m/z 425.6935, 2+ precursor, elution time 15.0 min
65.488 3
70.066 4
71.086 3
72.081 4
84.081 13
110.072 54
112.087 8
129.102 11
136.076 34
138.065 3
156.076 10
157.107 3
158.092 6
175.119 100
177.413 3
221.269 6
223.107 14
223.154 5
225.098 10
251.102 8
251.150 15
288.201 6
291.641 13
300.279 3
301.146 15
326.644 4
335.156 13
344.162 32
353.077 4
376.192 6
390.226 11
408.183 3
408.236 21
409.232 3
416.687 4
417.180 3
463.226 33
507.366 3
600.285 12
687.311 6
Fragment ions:
175.119  y1
110.072  imm. H
136.076  imm. Y
463.226  y4
344.162  y6++
223.107  a2
335.156  y6-H2O++
291.641  y5-H2O++
600.285  y5
225.098  internal-SH
112.087  imm. R-NH3
251.102  b2
687.311  y6
158.092  y1-NH3
376.192  y3
416.687  parent-H2O++
157.107  y1-H2O
417.180  parent-NH3++
Proposed peptide: YSHSNSR, very high
Formula: C34H51N13O13
Calculated monoisotopic mass: 849.3729 Da
Mass error: -0.6 ppm
Matched intensity: 70%
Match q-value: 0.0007
Measured neutral mass: 849.372 Da

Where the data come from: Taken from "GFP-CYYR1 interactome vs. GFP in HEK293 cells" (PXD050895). The sample was prepared from Homo sapiens. The sample: strain: HEK293; material: cell lysate; extract: GFP-Trap affinity pull-down. Digestion enzyme: trypsin. Instrument: Q Exactive HF-X, HCD.